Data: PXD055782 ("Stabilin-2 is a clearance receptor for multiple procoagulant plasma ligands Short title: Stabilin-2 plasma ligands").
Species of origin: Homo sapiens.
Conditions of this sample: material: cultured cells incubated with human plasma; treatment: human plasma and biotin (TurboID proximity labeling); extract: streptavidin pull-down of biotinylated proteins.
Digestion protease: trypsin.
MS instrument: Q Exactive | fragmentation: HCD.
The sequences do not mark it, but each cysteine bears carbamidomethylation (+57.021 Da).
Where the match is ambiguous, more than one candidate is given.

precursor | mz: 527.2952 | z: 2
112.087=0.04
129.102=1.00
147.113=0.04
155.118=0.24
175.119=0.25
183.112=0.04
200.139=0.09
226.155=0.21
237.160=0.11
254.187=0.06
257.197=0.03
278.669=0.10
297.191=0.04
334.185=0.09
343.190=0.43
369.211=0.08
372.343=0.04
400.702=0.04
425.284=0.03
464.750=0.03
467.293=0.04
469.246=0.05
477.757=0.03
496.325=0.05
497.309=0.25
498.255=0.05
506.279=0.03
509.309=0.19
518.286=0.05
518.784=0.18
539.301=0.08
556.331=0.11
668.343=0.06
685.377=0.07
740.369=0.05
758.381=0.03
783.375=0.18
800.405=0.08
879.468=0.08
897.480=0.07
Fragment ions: 112.087 (R-NH3 immonium); 175.119 (y1); 237.160 (b2-NH3); 254.187 (b2); 278.669 (y4++); 334.185 (y5-H2O++); 343.190 (y5++); 369.211 (b3); 400.702 (y6++); 464.750 (y7++); 498.255 (b4); 518.286 (precursor-H2O++); 518.784 (precursor-NH3++); 539.301 (y4-NH3); 556.331 (y4); 668.343 (y5-NH3); 685.377 (y5); 783.375 (y6-NH3); 800.405 (y6); 879.468 (b7)
Possible sequences:
1. (+26)-VKDEPQRR [0.80]